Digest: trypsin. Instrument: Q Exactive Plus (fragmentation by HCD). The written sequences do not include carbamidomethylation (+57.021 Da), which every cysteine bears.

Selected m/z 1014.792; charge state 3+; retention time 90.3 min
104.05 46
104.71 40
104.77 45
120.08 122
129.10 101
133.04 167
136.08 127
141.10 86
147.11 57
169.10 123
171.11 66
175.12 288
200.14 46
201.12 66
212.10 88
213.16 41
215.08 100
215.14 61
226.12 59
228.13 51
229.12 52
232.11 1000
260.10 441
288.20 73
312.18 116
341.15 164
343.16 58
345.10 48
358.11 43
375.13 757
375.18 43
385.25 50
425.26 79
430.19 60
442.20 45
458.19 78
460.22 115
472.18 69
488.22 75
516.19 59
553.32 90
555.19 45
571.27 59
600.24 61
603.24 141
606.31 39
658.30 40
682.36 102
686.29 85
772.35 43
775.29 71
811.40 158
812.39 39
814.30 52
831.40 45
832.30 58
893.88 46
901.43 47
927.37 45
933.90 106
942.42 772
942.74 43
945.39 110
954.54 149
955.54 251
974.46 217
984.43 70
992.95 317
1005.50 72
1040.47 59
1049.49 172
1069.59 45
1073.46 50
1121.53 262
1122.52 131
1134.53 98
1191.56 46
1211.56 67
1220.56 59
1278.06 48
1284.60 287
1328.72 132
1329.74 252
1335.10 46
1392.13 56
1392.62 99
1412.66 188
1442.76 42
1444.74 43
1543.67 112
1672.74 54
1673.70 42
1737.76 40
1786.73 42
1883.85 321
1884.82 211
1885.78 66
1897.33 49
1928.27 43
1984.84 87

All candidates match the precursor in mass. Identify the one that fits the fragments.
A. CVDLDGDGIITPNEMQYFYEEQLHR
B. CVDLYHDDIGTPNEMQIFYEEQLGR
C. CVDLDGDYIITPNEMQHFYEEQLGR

A (CVDLDGDGIITPNEMQYFYEEQLHR). Tally of matched b and y ions: 29 for A, 6 for B and 10 for C.

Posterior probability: 99%
Explained peaks:
- M immonium, 104.05
- F immonium, 120.08
- a1, 133.04
- Y immonium, 136.08
- internal GI, 171.11
- y1, 175.12
- internal DL-CO, 201.12
- internal PN, 212.10
- internal IT, 215.14
- internal DL, 229.12
- a2, 232.11
- b2, 260.10
- y2, 312.18
- internal PNE, 341.15
- internal GDGI, 343.16
- internal DGDG, 345.10
- b3, 375.13
- y3, 425.26
- a4, 460.22
- internal PNEM, 472.18
- b4, 488.22
- y4, 553.32
- internal PNEMQ, 600.24
- b5, 603.24
- y5, 682.36
- y11++, 772.35
- b7, 775.29
- y6, 811.40
- b8-H2O, 814.30
- b8, 832.30
- y13++, 893.88
- b9-H2O, 927.37
- y14-NH3++, 933.90
- y14++, 942.42
- b9, 945.39
- y7, 974.46
- y15-NH3++, 984.43
- y15++, 992.95
- b10-H2O, 1040.47
- y16++, 1049.49
- y8, 1121.53
- y18++, 1134.53
- y20-H2O++, 1211.56
- y20++, 1220.56
- y21++, 1278.06
- y9, 1284.60
- y23++, 1392.13
- y10, 1412.66
- y11, 1543.67
- y12, 1672.74
- y14, 1883.85